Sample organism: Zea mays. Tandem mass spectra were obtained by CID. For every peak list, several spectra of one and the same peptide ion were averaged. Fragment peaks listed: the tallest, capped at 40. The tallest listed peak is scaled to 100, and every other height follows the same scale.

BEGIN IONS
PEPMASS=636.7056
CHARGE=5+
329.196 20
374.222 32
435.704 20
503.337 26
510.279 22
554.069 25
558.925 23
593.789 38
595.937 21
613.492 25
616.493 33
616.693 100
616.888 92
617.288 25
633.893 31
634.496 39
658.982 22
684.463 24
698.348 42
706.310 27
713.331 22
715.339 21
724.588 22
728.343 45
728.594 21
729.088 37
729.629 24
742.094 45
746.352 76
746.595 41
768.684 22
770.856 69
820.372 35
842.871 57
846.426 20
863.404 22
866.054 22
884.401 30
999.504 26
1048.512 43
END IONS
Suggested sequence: TPAGSYFHHHHQQQQPIHMAAAGHHTPR
Match probability: 60%
Interpreted peaks: 510.279 y4, 846.426 y8, 1048.512 y10, 698.348 y13^2, 616.493 y27^5, 706.310 b7-18, 820.372 b14-17^2, 884.401 b15-17^2, 616.693 y27^5 iso1, 616.888 y27^5 iso2